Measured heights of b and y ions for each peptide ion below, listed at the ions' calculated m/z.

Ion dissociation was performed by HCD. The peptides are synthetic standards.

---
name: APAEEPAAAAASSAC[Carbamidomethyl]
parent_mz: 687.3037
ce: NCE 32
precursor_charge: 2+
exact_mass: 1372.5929
mz_values: [169.097, 179.048, 240.134, 250.086, 337.118, 369.177, 424.150, 495.187, 498.219, 566.224, 595.272, 637.261, 666.309, 737.346, 808.384, 876.388, 879.421, 950.458, 1037.490, 1124.522, 1195.559]
intensity_values: [5, 100, 6, 39, 8, 8, 6, 3, 13, 2, 4, 1, 7, 15, 25, 1, 19, 5, 1, 1, 1]
label: ["b2+", "y1+", "b3+", "y2+", "y3+", "b4+", "y4+", "y5+", "b5+", "y6+", "b6+", "y7+", "b7+", "b8+", "b9+", "y10+", "b10+", "b11+", "b12+", "b13+", "b14+"]

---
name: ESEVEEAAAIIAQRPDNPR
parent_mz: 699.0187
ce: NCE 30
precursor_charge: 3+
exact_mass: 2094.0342
mz_values: [175.119, 217.082, 272.172, 346.124, 377.701, 386.215, 445.193, 477.249, 533.791, 574.235, 590.333, 598.294, 625.852, 661.370, 696.889, 761.410, 825.932, 875.466, 882.454, 939.987, 983.503]
intensity_values: [3, 7, 3, 15, 1, 17, 4, 5, 9, 2, 9, 2, 21, 34, 50, 62, 100, 35, 1, 11, 3]
label: ["y1+", "b2+", "y2+", "b3+", "y6++", "y3+", "b4+", "y8++", "y9++", "b5+", "y10++", "y5+", "y11++", "y12++", "y13++", "y14++", "y15++", "y16++", "y7+", "y17++", "y18++"]

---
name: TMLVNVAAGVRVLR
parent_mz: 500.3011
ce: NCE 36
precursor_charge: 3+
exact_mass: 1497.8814
mz_values: [175.119, 233.095, 288.203, 346.180, 350.235, 385.753, 387.271, 421.272, 470.806, 527.828, 543.373, 577.362, 633.904, 699.424, 770.500, 841.537, 940.605, 1054.648]
intensity_values: [23, 35, 2, 10, 1, 4, 3, 13, 11, 62, 1, 77, 100, 10, 4, 9, 2, 4]
label: ["y1+", "b2+", "y2+", "b3+", "y6++", "y7++", "y3+", "y8++", "y9++", "y10++", "y4+", "y11++", "y12++", "y13++", "y7+", "y8+", "y9+", "y10+"]

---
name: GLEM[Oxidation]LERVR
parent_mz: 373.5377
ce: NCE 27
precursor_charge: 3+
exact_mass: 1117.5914
mz_values: [171.113, 175.119, 215.648, 274.187, 280.169, 300.155, 336.711, 410.229, 430.288, 474.750, 531.292, 559.331, 672.415]
intensity_values: [10, 5, 3, 2, 2, 1, 7, 18, 2, 100, 1, 1, 1]
label: ["b2+", "y1+", "y3++", "y2+", "y4++", "b3+", "y5++", "y6++", "y3+", "y7++", "y8++", "y4+", "y5+"]

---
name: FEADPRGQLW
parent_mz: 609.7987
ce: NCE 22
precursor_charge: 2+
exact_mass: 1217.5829
mz_values: [205.097, 277.118, 318.181, 348.155, 378.711, 451.212, 463.182, 471.743, 503.261, 507.754, 536.265, 659.362, 716.336, 756.415, 773.358, 871.442, 901.416, 942.479, 1014.500, 1071.522]
intensity_values: [37, 89, 15, 18, 2, 5, 35, 10, 1, 30, 5, 1, 3, 100, 1, 24, 20, 99, 54, 10]
label: ["y1+", "b2+", "y2+", "b3+", "y6++", "b8++", "b4+", "y8++", "y4+", "b9++", "y9++", "y5+", "b6+", "y6+", "b7+", "y7+", "b8+", "y8+", "b9+", "y9+"]

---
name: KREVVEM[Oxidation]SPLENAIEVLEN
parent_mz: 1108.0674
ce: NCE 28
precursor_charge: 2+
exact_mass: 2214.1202
mz_values: [133.061, 262.103, 375.187, 474.256, 513.314, 603.298, 612.383, 657.840, 714.861, 741.425, 750.380, 806.922, 871.443, 888.461, 920.977, 975.493, 977.519, 1042.041, 1143.589, 1185.630, 1314.672]
intensity_values: [3, 3, 5, 4, 3, 4, 8, 3, 6, 8, 36, 37, 96, 6, 100, 7, 46, 37, 2, 4, 5]
label: ["y1+", "y2+", "y3+", "y4+", "b4+", "y5+", "b5+", "b11++", "b12++", "b6+", "b13++", "b14++", "b15++", "b7+", "b16++", "b8+", "b17++", "b18++", "y10+", "b10+", "b11+"]

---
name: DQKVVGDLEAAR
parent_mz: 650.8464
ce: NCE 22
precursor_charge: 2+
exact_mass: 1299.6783
mz_values: [175.119, 244.093, 246.156, 317.193, 372.188, 446.236, 471.256, 528.272, 529.304, 559.320, 570.325, 593.333, 627.346, 674.347, 731.368, 742.373, 830.437, 855.457, 929.505, 984.500, 1057.600]
intensity_values: [3, 23, 2, 7, 21, 4, 58, 1, 56, 16, 32, 100, 4, 7, 57, 7, 81, 1, 51, 3, 10]
label: ["y1+", "b2+", "y2+", "y3+", "b3+", "y4+", "b4+", "b10++", "y10++", "y5+", "b5+", "y11++", "b6+", "y6+", "y7+", "b7+", "y8+", "b8+", "y9+", "b9+", "y10+"]

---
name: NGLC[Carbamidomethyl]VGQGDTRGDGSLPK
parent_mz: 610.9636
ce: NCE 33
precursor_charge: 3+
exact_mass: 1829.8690
mz_values: [147.113, 172.072, 244.166, 285.156, 357.250, 445.186, 465.754, 501.303, 544.255, 551.778, 601.276, 615.807, 644.318, 693.852, 729.335, 773.868, 830.410, 930.500, 1002.431, 1102.549, 1287.629, 1387.602]
intensity_values: [31, 33, 100, 38, 3, 6, 22, 11, 4, 11, 8, 6, 74, 47, 3, 66, 8, 10, 25, 5, 9, 4]
label: ["y1+", "b2+", "y2+", "b3+", "y3+", "b4+", "y9++", "y5+", "b5+", "y11++", "b6+", "y12++", "y13++", "y14++", "b7+", "y15++", "y16++", "y9+", "b10+", "y11+", "y13+", "b14+"]

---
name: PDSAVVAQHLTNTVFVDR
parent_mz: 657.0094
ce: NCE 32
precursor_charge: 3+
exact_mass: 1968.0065
mz_values: [175.119, 213.087, 290.146, 300.119, 371.156, 389.214, 453.227, 470.225, 509.769, 536.283, 560.293, 569.293, 601.320, 617.315, 635.351, 640.330, 665.349, 667.839, 700.868, 736.399, 750.402, 768.389, 799.936, 835.455, 840.441, 850.442, 878.971, 905.448, 936.484, 951.489, 1064.573, 1201.632, 1329.691, 1400.728, 1499.797]
intensity_values: [48, 90, 9, 47, 46, 11, 34, 30, 5, 38, 4, 15, 45, 2, 18, 8, 12, 4, 35, 19, 62, 14, 27, 16, 6, 39, 48, 6, 52, 100, 62, 36, 13, 19, 5]
label: ["y1+", "b2+", "y2+", "b3+", "b4+", "y3+", "b9++", "b5+", "b10++", "y4+", "b11++", "b6+", "y10++", "b12++", "y5+", "b7+", "y11++", "b13++", "y12++", "y6+", "y13++", "b8+", "y14++", "y15++", "b16++", "y7+", "y16++", "b9+", "y17++", "y8+", "y9+", "y10+", "y11+", "y12+", "y13+"]